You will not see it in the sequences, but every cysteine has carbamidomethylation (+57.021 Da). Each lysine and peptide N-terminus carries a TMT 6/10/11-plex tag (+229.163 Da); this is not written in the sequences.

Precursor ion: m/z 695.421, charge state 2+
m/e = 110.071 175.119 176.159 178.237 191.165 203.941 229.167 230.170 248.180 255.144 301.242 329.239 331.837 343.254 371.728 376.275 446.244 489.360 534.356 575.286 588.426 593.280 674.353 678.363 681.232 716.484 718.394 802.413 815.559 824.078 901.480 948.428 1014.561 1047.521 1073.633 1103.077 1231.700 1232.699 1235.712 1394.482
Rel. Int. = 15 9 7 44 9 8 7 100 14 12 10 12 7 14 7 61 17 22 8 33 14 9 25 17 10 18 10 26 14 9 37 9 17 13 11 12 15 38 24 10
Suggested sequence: SEEVQVIK [0.99]
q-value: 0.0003
Source protein: VWFA domain-containing protein (VWA8, A0ABI7Y807)
Protein positions: 614-621
Taxon: Felis catus
Neutral mass: 1388.827 Da
Order not fixed by the main ion series: none
Matched peaks: 230.170 is cleaved tag | 376.275 is y1 | 901.480 is b6 | 575.286 is b3 | 802.413 is b5 | 674.353 is b4 | 489.360 is y2 | 716.484 is y4 | 1014.561 is b7 | 446.244 is b2 | 588.426 is y3 | 815.559 is y5 | 1073.633 is y7

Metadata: Derived from Felis catus. Experimental condition: material: kidney cortex. Digestion enzyme: trypsin. Instrument: Orbitrap Fusion Lumos.